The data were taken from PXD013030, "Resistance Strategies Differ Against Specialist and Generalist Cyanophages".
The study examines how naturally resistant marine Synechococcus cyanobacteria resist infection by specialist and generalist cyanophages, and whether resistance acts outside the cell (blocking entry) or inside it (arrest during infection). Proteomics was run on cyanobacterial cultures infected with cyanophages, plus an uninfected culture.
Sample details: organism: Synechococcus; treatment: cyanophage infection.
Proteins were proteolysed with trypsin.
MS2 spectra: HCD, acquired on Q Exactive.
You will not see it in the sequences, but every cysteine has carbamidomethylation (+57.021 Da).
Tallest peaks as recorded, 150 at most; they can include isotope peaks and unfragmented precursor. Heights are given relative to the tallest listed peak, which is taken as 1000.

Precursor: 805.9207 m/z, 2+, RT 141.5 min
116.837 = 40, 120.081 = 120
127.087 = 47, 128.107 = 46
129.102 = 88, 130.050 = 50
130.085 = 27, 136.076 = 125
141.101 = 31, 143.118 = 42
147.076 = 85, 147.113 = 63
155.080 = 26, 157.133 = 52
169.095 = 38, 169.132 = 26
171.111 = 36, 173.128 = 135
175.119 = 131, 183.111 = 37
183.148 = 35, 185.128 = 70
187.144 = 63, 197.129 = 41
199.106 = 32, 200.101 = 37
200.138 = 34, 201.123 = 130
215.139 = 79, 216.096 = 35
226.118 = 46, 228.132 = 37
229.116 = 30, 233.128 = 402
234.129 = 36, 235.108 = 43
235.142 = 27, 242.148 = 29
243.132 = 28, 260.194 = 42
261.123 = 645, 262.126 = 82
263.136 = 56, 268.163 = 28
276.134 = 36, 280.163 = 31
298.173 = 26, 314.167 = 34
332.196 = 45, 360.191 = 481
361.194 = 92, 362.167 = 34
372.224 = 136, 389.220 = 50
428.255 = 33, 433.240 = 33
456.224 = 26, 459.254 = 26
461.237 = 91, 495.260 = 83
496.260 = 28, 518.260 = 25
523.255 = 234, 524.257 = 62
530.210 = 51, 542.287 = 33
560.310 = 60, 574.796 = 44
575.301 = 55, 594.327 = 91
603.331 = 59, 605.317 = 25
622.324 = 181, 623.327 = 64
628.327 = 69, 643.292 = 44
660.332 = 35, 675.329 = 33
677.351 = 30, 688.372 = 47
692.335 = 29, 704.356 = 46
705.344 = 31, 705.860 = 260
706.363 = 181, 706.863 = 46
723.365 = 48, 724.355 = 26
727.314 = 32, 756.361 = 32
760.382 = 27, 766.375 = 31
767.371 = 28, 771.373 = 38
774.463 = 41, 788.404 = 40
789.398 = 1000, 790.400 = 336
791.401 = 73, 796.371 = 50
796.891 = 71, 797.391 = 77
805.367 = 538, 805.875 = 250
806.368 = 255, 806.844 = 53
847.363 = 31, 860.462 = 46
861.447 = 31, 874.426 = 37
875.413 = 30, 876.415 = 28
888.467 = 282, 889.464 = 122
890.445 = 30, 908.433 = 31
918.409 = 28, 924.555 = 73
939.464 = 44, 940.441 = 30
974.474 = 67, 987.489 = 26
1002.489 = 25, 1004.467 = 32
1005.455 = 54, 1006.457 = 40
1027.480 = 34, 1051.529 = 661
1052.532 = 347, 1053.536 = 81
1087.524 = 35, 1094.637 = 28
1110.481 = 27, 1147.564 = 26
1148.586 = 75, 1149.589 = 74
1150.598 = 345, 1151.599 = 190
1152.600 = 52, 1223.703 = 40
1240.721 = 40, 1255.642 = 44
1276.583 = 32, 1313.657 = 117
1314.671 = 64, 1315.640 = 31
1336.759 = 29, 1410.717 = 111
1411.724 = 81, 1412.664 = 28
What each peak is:
| m/z | ion |
|---|---|
| 147.113 | y1 +K |
| 260.194 | y2 +L |
| 605.317 | y5 +SEE |
| 789.398 | y7 +PS |
| 888.467 | y8 +V |
| 1051.529 | y9 +Y |
| 1150.598 | y10 +V |
| 1313.657 | y11 +Y |
| 1410.717 | y12 +P |
| 705.860 | y12 2+ |
| 201.123 | b2 +VT |
| 298.173 | b3 +P |
| 461.237 | b4 +Y |
| 560.310 | b5 +V |
| 723.365 | b6 +Y |
| 129.102 | y1-H2O |
| 130.085 | y1-NH3 |
| 183.111 | b2-H2O |
| 280.163 | b3-H2O |
| 173.128 | a2 |
| 360.191 | int(PYV) |
| 523.255 | int(PYVY) |
| 530.210 | int(PSSEE) |
| 622.324 | int(PYVYV) |
| 643.292 | int(PSSEEL) |
| 136.076 | imm. Y |
| 361.194 | int(PYV) isotope |
| 524.257 | int(PYVY) isotope |
| 623.327 | int(PYVYV) isotope |
| 706.363 | y12 2+ isotope |
| 706.863 | y12 2+ 2nd isotope |
| 790.400 | y7 isotope |
| 791.401 | y7 2nd isotope |
| 889.464 | y8 isotope |
| 1052.532 | y9 isotope |
| 1053.536 | y9 2nd isotope |
| 1151.599 | y10 isotope |
| 1152.600 | y10 2nd isotope |
| 1314.671 | y11 isotope |
| 1411.724 | y12 isotope |
Assignment: VTPYVYVPSSEELK
Estimated confidence: very high, 99%
Bonds covered: 9 of 13
Measured neutral mass: 1609.827 Da